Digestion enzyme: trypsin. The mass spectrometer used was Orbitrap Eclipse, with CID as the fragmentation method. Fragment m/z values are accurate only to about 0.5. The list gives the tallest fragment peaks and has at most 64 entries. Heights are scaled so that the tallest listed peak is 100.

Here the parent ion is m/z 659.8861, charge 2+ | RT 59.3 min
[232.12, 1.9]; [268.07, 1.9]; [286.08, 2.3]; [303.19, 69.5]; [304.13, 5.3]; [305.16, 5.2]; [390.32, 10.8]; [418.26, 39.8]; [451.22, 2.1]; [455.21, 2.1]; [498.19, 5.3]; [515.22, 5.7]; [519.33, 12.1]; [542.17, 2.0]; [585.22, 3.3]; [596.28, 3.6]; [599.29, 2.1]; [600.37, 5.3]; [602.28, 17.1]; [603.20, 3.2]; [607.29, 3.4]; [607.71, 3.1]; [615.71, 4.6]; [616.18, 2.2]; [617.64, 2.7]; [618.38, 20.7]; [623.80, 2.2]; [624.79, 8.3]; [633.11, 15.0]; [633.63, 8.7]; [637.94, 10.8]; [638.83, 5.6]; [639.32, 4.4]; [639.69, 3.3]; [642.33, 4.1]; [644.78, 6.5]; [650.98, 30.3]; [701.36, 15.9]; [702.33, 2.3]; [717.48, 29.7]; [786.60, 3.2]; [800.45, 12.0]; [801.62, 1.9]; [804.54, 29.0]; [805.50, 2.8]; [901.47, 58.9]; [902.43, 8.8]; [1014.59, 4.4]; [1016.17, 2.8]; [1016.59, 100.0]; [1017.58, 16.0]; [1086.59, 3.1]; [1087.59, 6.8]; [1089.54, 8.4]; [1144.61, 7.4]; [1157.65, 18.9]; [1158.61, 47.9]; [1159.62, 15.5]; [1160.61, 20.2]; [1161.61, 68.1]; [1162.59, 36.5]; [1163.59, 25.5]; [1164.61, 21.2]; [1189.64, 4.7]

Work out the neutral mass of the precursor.
1317.758 Da, from (m/z − 1.00728) × 2.

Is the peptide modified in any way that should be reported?
Yes, list a TMTpro tag on the N-terminus.

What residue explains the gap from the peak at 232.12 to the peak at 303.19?
Gap of 71.07 observed, consistent with residue mass 71.04 for alanine (A).

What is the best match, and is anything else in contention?
  [TMTpro]-LTVVSPDAGR (near certain, 99%)

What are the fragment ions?
232.12  y2
286.08  y3-NH3
303.19  y3
390.32  a1
418.26  b1 or y4
451.22  y9 2+
498.19  y5-NH3
515.22  y5
519.33  b2
585.22  y6-NH3
600.37  b3-H2O
602.28  y6
603.20  y6 13C
618.38  b3
650.98  prec-H2O 2+
701.36  y7
702.33  y7 13C
717.48  b4
786.60  b5-H2O
800.45  y8
801.62  y8 13C
804.54  b5
805.50  b5 13C
901.47  y9
902.43  y9 13C
1016.59  b7
1017.58  b7 13C
1087.59  b8
1144.61  b9

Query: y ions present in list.
y2, y3, y5, y6, y7, y8 and y9.

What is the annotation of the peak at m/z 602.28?
m/z 602.28 corresponds to y6, i.e. the last 6 residues (SPDAGR), charge 1+.

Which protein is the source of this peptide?
Ribose-phosphate pyrophosphokinase (prs, A0A291QA31), residues 172 to 181.